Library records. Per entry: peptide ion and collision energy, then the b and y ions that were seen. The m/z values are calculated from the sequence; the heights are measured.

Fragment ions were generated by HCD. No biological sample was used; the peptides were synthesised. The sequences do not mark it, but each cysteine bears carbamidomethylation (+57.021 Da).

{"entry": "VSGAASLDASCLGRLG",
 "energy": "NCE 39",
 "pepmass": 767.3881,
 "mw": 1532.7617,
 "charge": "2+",
 "msms": [[187.108, 12.9, "b2"], [189.123, 4.1, "y2"], [244.129, 26.0, "b3"], [315.166, 13.9, "b4"], [345.224, 7.5, "y3"], [386.203, 4.4, "b5"], [402.246, 26.1, "y4"], [515.330, 16.2, "y5"], [675.361, 19.2, "y6"], [762.393, 40.0, "y7"], [833.430, 100.0, "y8"], [948.457, 82.8, "y9"], [1061.541, 36.1, "y10"], [1148.573, 63.9, "y11"], [1219.610, 36.2, "y12"], [1290.647, 5.2, "y13"], [1347.669, 13.8, "y14"], [1434.701, 7.1, "y15"]]}

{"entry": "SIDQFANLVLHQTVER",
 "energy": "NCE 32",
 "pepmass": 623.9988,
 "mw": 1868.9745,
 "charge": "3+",
 "msms": [[175.119, 16.9, "y1"], [201.123, 63.8, "b2"], [304.162, 6.8, "y2"], [316.150, 18.6, "b3"], [385.201, 14.3, "y6++"], [403.230, 5.4, "y3"], [441.743, 13.1, "y7++"], [444.209, 8.6, "b4"], [491.277, 14.5, "y8++"], [504.278, 19.1, "y4"], [547.819, 14.6, "y9++"], [591.277, 2.5, "b5"], [604.841, 28.1, "y10++"], [632.336, 38.1, "y5"], [640.359, 60.2, "y11++"], [662.314, 0.8, "b6"], [713.894, 61.5, "y12++"], [769.395, 100.0, "y6"], [777.923, 13.3, "y13++"], [783.917, 2.2, "b14++"], [835.436, 73.4, "y14++"], [882.479, 77.9, "y7"], [889.441, 0.7, "b8"], [981.548, 47.0, "y8"], [1094.632, 14.8, "y9"], [1208.675, 17.6, "y10"], [1279.712, 11.7, "y11"], [1426.780, 4.5, "y12"]]}

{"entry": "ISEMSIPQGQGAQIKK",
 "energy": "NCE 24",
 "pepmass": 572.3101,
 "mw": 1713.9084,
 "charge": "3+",
 "msms": [[147.113, 1.4, "y1"], [201.123, 20.9, "b2"], [275.208, 1.2, "y2"], [330.166, 6.3, "b3"], [388.292, 0.6, "y3"], [415.248, 0.9, "y8++"], [461.206, 2.2, "b4"], [527.804, 55.7, "y10++"], [548.238, 2.9, "b5"], [584.346, 8.4, "y11++"], [627.862, 26.7, "y12++"], [644.409, 2.7, "y6"], [661.323, 1.5, "b6"], [693.382, 35.4, "y13++"], [757.903, 79.0, "y14++"], [801.419, 100.0, "y15++"], [829.489, 4.2, "y8"], [957.548, 0.4, "y9"], [1054.600, 22.1, "y10"], [1254.716, 0.8, "y12"]]}

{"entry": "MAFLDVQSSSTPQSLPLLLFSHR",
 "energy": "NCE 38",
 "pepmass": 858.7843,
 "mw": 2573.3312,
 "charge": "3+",
 "msms": [[175.119, 32.2, "y1"], [203.085, 34.4, "b2"], [312.178, 4.7, "y2"], [350.153, 34.8, "b3"], [399.210, 13.5, "y3"], [463.237, 4.1, "b4"], [491.795, 4.0, "y8++"], [546.278, 23.4, "y4"], [578.264, 12.0, "b5"], [659.362, 21.0, "y5"], [677.333, 4.4, "b6"], [704.409, 4.9, "y12++"], [772.446, 15.4, "y6"], [885.531, 7.0, "y7"], [892.423, 3.1, "b8"], [982.583, 100.0, "y8"], [1095.667, 7.7, "y9"], [1182.699, 17.2, "y10"], [1310.758, 2.9, "y11"], [1407.811, 35.2, "y12"], [1508.858, 3.2, "y13"]]}

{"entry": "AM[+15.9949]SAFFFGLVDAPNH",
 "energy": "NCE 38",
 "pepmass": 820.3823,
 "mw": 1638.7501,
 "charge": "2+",
 "msms": [[156.077, 81.8, "y1"], [219.080, 33.8, "b2"], [270.120, 20.8, "y2"], [306.112, 35.5, "b3"], [367.172, 100.0, "y3"], [377.149, 2.6, "b4"], [383.198, 1.5, "y7++"], [438.210, 42.4, "y4"], [524.217, 2.6, "b5"], [553.237, 23.7, "y5"], [652.305, 13.5, "y6"], [822.410, 12.6, "y8"], [969.479, 10.4, "y9"], [1116.547, 6.3, "y10"], [1263.616, 4.8, "y11"], [1421.685, 1.8, "y13"]]}

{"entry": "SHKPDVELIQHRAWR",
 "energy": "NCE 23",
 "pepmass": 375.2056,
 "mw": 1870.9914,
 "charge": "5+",
 "msms": [[175.119, 2.4, "y1"], [177.100, 0.4, "b3++"], [216.621, 0.2, "y3++"], [225.098, 5.9, "b2"], [242.470, 2.7, "y5+++"], [283.140, 3.4, "b5++"], [285.156, 1.2, "y6+++"], [294.672, 4.5, "y4++"], [322.851, 2.2, "y7+++"], [332.674, 3.6, "b6++"], [353.193, 1.8, "b3"], [360.546, 2.2, "y8+++"], [361.198, 2.2, "y2"], [363.201, 59.1, "y5++"], [397.196, 23.5, "b7++"], [403.560, 0.9, "y9+++"], [427.231, 100.0, "y6++"], [432.235, 4.4, "y3"], [436.583, 1.9, "y10+++"], [450.246, 0.3, "b4"], [453.738, 54.5, "b8++"], [474.925, 0.3, "y11+++"], [483.773, 14.6, "y7++"], [507.276, 1.4, "y12+++"], [510.280, 4.9, "b9++"], [540.315, 5.9, "y8++"], [565.273, 1.9, "b5"], [574.309, 0.5, "b10++"], [604.836, 4.8, "y9++"], [654.370, 0.9, "y10++"], [664.341, 1.3, "b6"], [711.884, 0.4, "y11++"], [793.384, 8.3, "b7"], [906.468, 3.8, "b8"]]}

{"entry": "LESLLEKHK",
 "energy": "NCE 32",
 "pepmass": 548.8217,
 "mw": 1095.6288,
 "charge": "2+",
 "msms": [[147.113, 24.5, "y1"], [243.134, 76.4, "b2"], [284.172, 38.6, "y2"], [327.700, 3.3, "y5++"], [330.166, 29.1, "b3"], [384.242, 3.0, "y6++"], [412.267, 18.4, "y3"], [427.758, 37.6, "y7++"], [443.250, 17.2, "b4"], [492.280, 23.9, "y8++"], [541.309, 26.9, "y4"], [556.334, 2.9, "b5"], [654.393, 43.9, "y5"], [685.377, 3.7, "b6"], [767.477, 17.6, "y6"], [813.472, 2.3, "b7"], [854.509, 100.0, "y7"], [950.531, 2.5, "b8"], [983.552, 21.2, "y8"]]}

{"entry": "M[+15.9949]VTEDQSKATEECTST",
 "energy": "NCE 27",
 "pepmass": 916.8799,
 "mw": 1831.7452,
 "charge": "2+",
 "msms": [[120.066, 3.5, "y1"], [207.098, 19.5, "y2"], [247.111, 100.0, "b2"], [308.145, 27.4, "y3"], [348.159, 44.5, "b3"], [468.176, 64.6, "y4"], [477.201, 19.4, "b4"], [592.228, 30.2, "b5"], [597.218, 26.4, "y5"], [618.774, 9.4, "b11++"], [683.296, 58.4, "b12++"], [720.287, 29.9, "b6"], [726.261, 12.5, "y6"], [743.304, 3.5, "y13++"], [763.311, 51.1, "b13++"], [793.828, 13.8, "y14++"], [807.319, 29.3, "b7"], [813.835, 45.6, "b14++"], [827.309, 15.6, "y7"], [843.362, 3.4, "y15++"], [857.351, 26.1, "b15++"], [898.346, 15.1, "y8"], [935.414, 22.6, "b8"], [1006.451, 38.2, "b9"], [1026.441, 18.9, "y9"], [1107.499, 45.6, "b10"], [1113.473, 30.5, "y10"], [1236.541, 55.6, "b11"], [1241.531, 16.9, "y11"], [1356.558, 28.2, "y12"], [1365.584, 59.6, "b12"], [1485.601, 14.7, "y13"], [1525.615, 20.7, "b13"], [1586.649, 26.2, "y14"], [1626.662, 3.4, "b14"]]}

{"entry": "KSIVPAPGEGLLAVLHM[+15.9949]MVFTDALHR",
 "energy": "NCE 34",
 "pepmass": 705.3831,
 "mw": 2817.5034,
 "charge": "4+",
 "msms": [[175.119, 85.0, "y1"], [428.287, 44.2, "b4"], [440.250, 15.0, "b9++"], [496.299, 24.7, "y4"], [596.377, 100.0, "b6"], [611.326, 40.0, "y5"], [687.326, 58.9, "y11++"], [712.374, 44.0, "y6"], [741.719, 20.6, "y20+++"], [743.868, 19.3, "y12++"], [793.403, 43.3, "y13++"], [828.921, 83.1, "y14++"], [859.442, 47.6, "y7"], [885.463, 93.2, "y15++"], [936.515, 91.3, "b10"], [942.005, 25.1, "y16++"], [958.510, 41.9, "y8"], [970.516, 33.9, "y17++"], [1049.599, 43.1, "b11"], [1063.548, 27.2, "y19++"]]}